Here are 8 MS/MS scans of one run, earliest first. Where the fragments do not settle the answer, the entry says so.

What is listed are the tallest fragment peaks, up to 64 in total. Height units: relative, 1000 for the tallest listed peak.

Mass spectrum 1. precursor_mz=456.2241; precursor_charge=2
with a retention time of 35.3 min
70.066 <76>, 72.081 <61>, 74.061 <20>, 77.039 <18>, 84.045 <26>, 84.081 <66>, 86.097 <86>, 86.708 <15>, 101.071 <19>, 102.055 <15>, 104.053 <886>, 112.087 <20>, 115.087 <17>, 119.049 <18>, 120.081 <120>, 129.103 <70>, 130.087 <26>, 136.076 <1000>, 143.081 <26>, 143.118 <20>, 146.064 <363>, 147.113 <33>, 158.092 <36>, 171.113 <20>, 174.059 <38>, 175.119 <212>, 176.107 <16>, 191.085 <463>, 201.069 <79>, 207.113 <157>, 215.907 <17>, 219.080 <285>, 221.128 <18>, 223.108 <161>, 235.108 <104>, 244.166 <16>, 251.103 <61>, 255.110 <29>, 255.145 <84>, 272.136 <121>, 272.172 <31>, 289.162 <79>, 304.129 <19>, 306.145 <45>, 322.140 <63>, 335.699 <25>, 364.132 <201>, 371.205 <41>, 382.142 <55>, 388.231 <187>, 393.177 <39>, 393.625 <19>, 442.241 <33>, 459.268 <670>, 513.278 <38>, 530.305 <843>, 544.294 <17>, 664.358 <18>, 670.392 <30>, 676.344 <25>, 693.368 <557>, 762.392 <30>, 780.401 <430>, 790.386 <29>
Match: FSM[Oxidation]NAGLR
Chance of being right: 35%
Alternatives: FSM[Oxidation]ANGLR - 25%; YAM[Oxidation]QNIR - 10%
Precursor neutral mass: 910.434 Da
Peak labels for the first candidate:
86.097  immonium L/I
104.053  immonium M
112.087  immonium R-NH3
120.081  immonium F
158.092  y1-NH3+
175.119  y1+
207.113  a2+
235.108  b2+
364.132  b3-H2O+
382.142  b3+
513.278  y5-NH3+
530.305  y5+

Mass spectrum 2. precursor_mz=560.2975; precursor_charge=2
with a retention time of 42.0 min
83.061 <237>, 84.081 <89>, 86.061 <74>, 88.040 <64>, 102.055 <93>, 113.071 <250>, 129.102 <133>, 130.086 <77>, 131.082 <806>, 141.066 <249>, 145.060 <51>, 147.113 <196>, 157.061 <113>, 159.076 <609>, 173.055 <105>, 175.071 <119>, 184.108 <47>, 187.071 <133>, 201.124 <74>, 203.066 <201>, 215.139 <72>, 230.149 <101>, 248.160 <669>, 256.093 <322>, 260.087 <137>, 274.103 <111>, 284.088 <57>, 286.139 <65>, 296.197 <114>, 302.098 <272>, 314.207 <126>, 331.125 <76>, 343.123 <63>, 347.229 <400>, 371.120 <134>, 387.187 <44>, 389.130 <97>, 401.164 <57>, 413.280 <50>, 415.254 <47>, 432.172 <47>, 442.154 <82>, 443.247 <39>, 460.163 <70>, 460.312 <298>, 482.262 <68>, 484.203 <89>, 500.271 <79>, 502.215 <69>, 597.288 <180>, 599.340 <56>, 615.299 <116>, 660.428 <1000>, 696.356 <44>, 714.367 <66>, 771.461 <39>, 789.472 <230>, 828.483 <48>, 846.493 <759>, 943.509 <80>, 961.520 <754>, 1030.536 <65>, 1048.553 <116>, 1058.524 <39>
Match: ASDGEVTLVTK
Chance of being right: 99%
Elemental formula: C47H82N12O19 | Mass error: -1.3 ppm | Share of listed intensity explained: 84% | Protein match: Putative polygalacturonase (PBR_0366, D8DY17) | Precursor neutral mass: 1118.580 Da
Peak labels:
84.081  immonium K-NH3
88.040  immonium D
102.055  immonium E
129.102  y1-H2O+
130.086  y1-NH3+
131.082  a2+
141.066  b2-H2O+
145.060  internal DG-CO
147.113  y1+
159.076  b2+
173.055  internal DG
175.071  internal SD-CO
187.071  internal GE
201.124  internal VT
203.066  internal SD
215.139  internal TL
230.149  y2-H2O+
248.160  y2+
256.093  b3-H2O+
260.087  internal SDG
274.103  b3+
284.088  internal DGE-H2O
286.139  internal GEV
296.197  internal VTL-H2O
302.098  internal DGE
314.207  internal VTL
331.125  b4+
347.229  y3+
387.187  internal GEVT
389.130  internal SDGE
401.164  internal DGEV
415.254  internal TLVT
432.172  a5+
442.154  b5-H2O+
443.247  internal EVTL
460.163  b5+
460.312  y4+
660.428  y6+
771.461  y7-H2O+
789.472  y7+
828.483  y8-H2O+
846.493  y8+
943.509  y9-H2O+
961.520  y9+
1030.536  y10-H2O+
1048.553  y10+

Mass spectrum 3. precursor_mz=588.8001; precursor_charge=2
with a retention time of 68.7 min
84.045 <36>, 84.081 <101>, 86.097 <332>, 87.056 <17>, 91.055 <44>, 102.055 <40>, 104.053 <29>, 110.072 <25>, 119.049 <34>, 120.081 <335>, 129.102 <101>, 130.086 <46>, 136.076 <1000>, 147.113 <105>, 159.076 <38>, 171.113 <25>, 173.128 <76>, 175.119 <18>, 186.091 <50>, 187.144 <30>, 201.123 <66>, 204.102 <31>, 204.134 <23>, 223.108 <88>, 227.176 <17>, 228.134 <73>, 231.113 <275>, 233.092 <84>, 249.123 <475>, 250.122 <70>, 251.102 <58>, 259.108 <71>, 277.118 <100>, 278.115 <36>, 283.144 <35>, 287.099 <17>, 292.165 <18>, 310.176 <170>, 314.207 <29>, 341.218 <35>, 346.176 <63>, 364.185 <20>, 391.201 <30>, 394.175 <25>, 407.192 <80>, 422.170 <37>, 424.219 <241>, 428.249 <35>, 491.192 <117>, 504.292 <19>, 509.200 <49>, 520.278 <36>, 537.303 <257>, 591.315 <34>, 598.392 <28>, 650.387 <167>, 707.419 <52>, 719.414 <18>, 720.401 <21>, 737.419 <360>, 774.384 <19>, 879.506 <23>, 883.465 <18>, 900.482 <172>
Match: EFYSLLNYK
Chance of being right: 99%
Elemental formula: C57H81N11O16 | Mass error: -0.5 ppm | Share of listed intensity explained: 82% | Protein match: Thioredoxin family protein (PBR_1467, D8DTI3) | Precursor neutral mass: 1175.586 Da
Peak labels:
84.045  immonium E-H2O
84.081  immonium K-NH3
86.097  immonium L/I
87.056  immonium N
102.055  a1+
120.081  immonium F
129.102  y1-H2O+
130.086  y1-NH3+
136.076  immonium Y
147.113  y1+
173.128  internal SL-CO
201.123  internal SL
223.108  internal YS-CO
227.176  internal LL
228.134  internal LN
233.092  internal YS-H2O
249.123  a2+
251.102  internal YS
259.108  b2-H2O+
277.118  b2+
278.115  internal NY
292.165  y2-H2O+
310.176  y2+
314.207  internal SLL
341.218  internal LLN
346.176  internal YSL-H2O
364.185  internal YSL
407.192  y3-NH3+
422.170  b3-H2O+
424.219  y3+
428.249  internal SLLN
509.200  b4-H2O+
520.278  y4-NH3+
537.303  y4+
650.387  y5+
719.414  y6-H2O+
737.419  y6+
900.482  y7+

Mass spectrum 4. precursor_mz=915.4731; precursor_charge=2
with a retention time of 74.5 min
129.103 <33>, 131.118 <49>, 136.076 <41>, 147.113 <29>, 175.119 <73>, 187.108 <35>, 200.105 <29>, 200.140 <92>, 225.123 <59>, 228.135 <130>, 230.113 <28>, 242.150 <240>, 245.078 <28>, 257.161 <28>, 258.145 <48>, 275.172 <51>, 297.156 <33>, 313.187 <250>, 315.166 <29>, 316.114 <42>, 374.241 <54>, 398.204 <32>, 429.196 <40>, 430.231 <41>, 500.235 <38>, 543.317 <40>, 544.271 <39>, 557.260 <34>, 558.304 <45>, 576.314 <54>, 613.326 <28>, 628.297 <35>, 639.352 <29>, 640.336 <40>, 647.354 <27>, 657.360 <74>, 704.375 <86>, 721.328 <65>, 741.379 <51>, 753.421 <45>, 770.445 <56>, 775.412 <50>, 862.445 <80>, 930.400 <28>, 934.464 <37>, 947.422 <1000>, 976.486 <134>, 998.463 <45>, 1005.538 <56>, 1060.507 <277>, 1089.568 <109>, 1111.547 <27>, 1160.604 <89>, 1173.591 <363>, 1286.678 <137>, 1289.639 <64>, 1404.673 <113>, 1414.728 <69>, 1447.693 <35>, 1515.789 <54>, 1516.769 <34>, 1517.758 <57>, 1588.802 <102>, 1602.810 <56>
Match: NLSTQILIPEASSWDR
Chance of being right: 99%
Elemental formula: C80H128N22O27 | Mass error: -0.2 ppm | Share of listed intensity explained: 57% | Protein match: Putative xylanase (PBR_0285, D8DV06) | Precursor neutral mass: 1828.932 Da
Peak labels:
175.119  y1+
200.140  a2+
228.135  b2+
230.113  internal TQ
242.150  internal QI
297.156  b3-H2O+
315.166  b3+
398.204  b4-H2O+
430.231  internal LSTQ
544.271  b5+
639.352  b6-H2O+
640.336  b6-NH3+
657.360  b6+
721.328  y6+
753.421  b7-NH3+
770.445  b7+
930.400  y8-NH3+
947.422  y8+
1060.507  y9+
1173.591  y10+
1286.678  y11+
1414.728  y12+
1515.789  y13+
1602.810  y14+

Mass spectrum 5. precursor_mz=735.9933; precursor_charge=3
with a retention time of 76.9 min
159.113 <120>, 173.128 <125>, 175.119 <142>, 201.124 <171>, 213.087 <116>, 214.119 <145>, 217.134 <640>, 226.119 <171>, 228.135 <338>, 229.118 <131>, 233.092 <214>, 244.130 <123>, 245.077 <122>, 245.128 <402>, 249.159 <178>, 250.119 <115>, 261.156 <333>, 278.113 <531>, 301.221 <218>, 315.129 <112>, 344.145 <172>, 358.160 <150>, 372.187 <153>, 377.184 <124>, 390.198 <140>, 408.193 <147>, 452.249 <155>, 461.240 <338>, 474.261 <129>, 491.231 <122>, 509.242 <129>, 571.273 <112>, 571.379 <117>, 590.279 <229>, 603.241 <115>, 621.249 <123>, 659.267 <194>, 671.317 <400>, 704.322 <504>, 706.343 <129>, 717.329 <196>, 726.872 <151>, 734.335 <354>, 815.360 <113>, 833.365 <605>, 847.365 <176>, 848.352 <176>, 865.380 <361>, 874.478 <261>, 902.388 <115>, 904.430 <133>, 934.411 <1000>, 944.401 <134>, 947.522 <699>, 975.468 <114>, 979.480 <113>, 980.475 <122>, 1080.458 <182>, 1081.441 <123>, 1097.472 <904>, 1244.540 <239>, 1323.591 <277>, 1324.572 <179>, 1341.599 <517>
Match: YNVEDLMPFYTENEAENK
Chance of being right: 99%
Elemental formula: C97H140N22O35S | Mass error: +0.4 ppm | Share of listed intensity explained: 67% | Protein match: Putative lipoprotein (PBR_1095, D8E006) | Precursor neutral mass: 2204.958 Da
Peak labels:
201.124  internal VE-CO
214.119  internal NV
217.134  internal PF-CO
229.118  internal VE
244.130  y2-NH3+
245.077  internal ED
245.128  internal PF
250.119  a2+
261.156  y2+
278.113  b2+
315.129  internal NEA
344.145  internal VED
358.160  internal EDL
372.187  y3-H2O+
377.184  b3+
390.198  y3+
408.193  internal PFY
461.240  y4+
509.242  internal PFYT
590.279  y5+
603.241  b5-H2O+
621.249  b5+
704.322  y6+
706.343  a6+
734.335  b6+
815.360  y7-H2O+
833.365  y7+
847.365  b7-H2O+
848.352  b7-NH3+
865.380  b7+
934.411  y8+
1080.458  y9-NH3+
1097.472  y9+
1244.540  y10+
1323.591  y11-H2O+
1324.572  y11-NH3+
1341.599  y11+

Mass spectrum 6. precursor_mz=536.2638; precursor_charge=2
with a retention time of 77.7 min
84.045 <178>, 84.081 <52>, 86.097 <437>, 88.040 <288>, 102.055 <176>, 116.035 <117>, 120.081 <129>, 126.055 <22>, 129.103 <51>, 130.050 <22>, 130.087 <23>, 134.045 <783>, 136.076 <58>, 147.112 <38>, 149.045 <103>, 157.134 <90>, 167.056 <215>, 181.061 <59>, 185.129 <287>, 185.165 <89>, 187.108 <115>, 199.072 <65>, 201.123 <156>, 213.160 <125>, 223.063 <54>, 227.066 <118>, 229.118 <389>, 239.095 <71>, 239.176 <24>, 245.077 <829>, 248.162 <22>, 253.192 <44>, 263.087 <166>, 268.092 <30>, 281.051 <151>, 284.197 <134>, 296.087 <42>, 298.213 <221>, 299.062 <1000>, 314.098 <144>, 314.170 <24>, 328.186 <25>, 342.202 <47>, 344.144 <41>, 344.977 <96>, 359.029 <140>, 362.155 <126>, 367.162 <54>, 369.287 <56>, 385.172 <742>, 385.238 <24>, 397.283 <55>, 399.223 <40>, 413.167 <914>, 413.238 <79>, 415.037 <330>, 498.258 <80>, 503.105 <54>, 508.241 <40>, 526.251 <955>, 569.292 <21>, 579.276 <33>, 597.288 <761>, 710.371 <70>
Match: [Gln->pyro-Glu]-QSDVLAIVED
Chance of being right: 99%
Elemental formula: C46H74N10O19 | Mass error: -0.1 ppm | Share of listed intensity explained: 74% | Protein match: Co-chaperonin GroES (groS, D8DZI5) | Precursor neutral mass: 1070.513 Da
Peak labels:
84.045  a1+
86.097  immonium L/I
88.040  immonium D
102.055  immonium E
116.035  y1-H2O+
134.045  y1+
157.134  internal LA-CO
181.061  b2-H2O+
185.129  internal LA
185.165  internal VL-CO
199.072  b2+
201.123  internal VE-CO
213.160  internal VL
229.118  internal VE
245.077  y2-H2O+
263.087  y2+
284.197  internal VLA
296.087  b3-H2O+
298.213  internal LAI
314.098  b3+
328.186  internal DVL
342.202  internal IVE
344.144  y3-H2O+
362.155  y3+
385.172  a4+
397.283  internal VLAI
399.223  internal DVLA
413.167  b4+
413.238  internal AIVE
498.258  a5+
508.241  b5-H2O+
526.251  b5+
569.292  a6+
579.276  b6-H2O+
597.288  b6+
710.371  b7+

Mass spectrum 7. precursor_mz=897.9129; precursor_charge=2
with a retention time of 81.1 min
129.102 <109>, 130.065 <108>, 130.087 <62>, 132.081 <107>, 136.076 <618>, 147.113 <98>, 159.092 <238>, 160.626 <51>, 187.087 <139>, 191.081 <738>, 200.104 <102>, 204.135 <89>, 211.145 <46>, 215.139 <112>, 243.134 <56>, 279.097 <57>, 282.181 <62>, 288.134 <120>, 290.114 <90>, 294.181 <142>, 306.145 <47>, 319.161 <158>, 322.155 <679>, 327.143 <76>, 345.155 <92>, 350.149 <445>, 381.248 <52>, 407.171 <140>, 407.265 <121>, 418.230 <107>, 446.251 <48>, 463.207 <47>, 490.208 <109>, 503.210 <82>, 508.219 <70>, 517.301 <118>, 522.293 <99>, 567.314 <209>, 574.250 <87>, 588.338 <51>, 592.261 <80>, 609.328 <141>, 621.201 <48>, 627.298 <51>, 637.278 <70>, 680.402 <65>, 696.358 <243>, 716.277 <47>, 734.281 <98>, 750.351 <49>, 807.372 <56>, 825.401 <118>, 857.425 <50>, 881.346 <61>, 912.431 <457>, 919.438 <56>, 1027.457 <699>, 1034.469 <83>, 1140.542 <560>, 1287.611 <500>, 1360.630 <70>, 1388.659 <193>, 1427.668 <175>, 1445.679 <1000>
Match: YWGTFLDSESSDLFK
Chance of being right: 99%
Elemental formula: C84H115N17O27 | Mass error: -2.0 ppm | Share of listed intensity explained: 68% | Protein match: Putative tetratricopeptide repeat domain protein (PBR_1916, D8DZ11) | Precursor neutral mass: 1793.811 Da
Peak labels:
129.102  y1-H2O+
130.087  y1-NH3+
136.076  immonium Y
147.113  y1+
159.092  immonium W
288.134  internal GTF-H2O
294.181  y2+
306.145  internal GTF
322.155  a2+
327.143  internal WGT-H2O
345.155  internal WGT
350.149  b2+
407.171  b3+
407.265  y3+
490.208  b4-H2O+
508.219  b4+
522.293  y4+
609.328  y5+
637.278  b5-H2O+
696.358  y6+
825.401  y7+
912.431  y8+
1027.457  y9+
1140.542  y10+
1287.611  y11+
1388.659  y12+
1427.668  y13-H2O+
1445.679  y13+

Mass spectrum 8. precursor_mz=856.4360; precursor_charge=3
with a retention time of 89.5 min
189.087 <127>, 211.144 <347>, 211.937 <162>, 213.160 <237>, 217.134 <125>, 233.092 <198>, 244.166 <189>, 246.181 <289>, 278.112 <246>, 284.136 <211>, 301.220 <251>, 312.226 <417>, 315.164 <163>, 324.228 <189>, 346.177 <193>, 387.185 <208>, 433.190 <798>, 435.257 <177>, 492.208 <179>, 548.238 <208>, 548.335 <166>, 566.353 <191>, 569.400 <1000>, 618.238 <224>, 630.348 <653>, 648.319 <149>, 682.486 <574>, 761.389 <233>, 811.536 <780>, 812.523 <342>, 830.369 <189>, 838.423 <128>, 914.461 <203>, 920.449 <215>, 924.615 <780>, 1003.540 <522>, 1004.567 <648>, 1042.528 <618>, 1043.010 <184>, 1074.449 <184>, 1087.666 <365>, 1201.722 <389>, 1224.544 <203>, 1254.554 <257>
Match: STYNSTDFSYSLNYLELPLIVK
Chance of being right: 90%
Elemental formula: C119H179N25O38 | Mass error: +0.7 ppm | Share of listed intensity explained: 33% | Protein match: Outer membrane protein beta-barrel domain-containing protein (PBR_0546, D8DZT1) | Precursor neutral mass: 2566.286 Da
Peak labels:
189.087  b2+
246.181  y2+
315.164  internal SLN
324.228  internal LPL
569.400  y5+
682.486  y6+
811.536  y7+
924.615  y8+
1087.666  y9+
1201.722  y10+

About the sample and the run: Sampled organism(s): Segatella baroniae B14. Experimental condition: strain: B14; material: cells; medium: M2-B. Proteolytic enzyme: trypsin. The spectra come from Q Exactive HF, and fragmentation was by HCD.